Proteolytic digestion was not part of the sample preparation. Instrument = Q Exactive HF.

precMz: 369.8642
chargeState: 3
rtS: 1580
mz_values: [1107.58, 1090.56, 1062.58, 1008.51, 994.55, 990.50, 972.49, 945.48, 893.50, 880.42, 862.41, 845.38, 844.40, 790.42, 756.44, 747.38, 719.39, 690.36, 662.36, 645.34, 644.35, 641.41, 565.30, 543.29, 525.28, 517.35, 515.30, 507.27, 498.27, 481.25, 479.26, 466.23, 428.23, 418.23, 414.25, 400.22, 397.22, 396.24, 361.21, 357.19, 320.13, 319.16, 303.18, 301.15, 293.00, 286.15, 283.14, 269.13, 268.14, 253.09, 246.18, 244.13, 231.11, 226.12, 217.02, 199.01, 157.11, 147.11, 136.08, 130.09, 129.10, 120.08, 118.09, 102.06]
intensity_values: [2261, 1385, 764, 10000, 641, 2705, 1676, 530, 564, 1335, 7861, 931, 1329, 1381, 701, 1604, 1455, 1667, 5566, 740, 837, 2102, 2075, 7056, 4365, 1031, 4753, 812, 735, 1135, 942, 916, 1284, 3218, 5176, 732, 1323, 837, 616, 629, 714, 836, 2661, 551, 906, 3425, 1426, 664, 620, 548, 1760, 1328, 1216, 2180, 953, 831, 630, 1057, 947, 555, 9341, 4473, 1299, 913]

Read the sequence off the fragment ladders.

The neutral mass is 1106.571 Da for the 3+ precursor at m/z 369.8642.

Series: y; read from: C-terminus; start: water plus a proton (19.018):
y1 118.09: +99.07 = V
y2 246.18: +128.09 = K
y3 361.21: +115.03 = D
y4 418.23: +57.02 = G
y5 565.30: +147.07 = F
Between the last y ion and the whole peptide (MH+): 542.28 = an unresolved gap

From the N-terminus, the b series, with one proton (1.007) as its origin:
b2 286.15: +285.14 = perhaps E + R, or V + W (order unknown)
b3 414.25: +128.10 = K
b4 543.29: +129.04 = E
b5 690.36: +147.07 = F
b6 747.38: +57.02 = G
b7 862.41: +115.03 = D
b8 990.50: +128.09 = K
(MH+ - H2O) less the final b ion: 99.07 = V

Sequence with mass gaps: [285.14 Da]KEFGDKV.

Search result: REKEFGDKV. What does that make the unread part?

The gap of 285.14 is RE, calculated 285.144.
Whole peptide: calculated 1106.572 Da, measured 1106.571.

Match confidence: 0.99
Peak annotations:
862.41: b7
543.29: b4
662.36: a5
414.25: b3
515.30: a4
120.08: imm. F
525.28: b4-H2O
286.15: b2
418.23: y4
990.50: b8
1107.58: parent
565.30: y5
246.18: y2
972.49: b8-H2O
690.36: b5
747.38: b6
719.39: a6
844.40: b7-H2O
244.13: int. DK
397.22: b3-NH3
118.09: y1
845.38: b7-NH3
102.06: imm. E
396.24: b3-H2O
400.22: y4-H2O
320.13: int. FGD
269.13: b2-NH3
268.14: b2-H2O
361.21: y3
301.15: int. GDK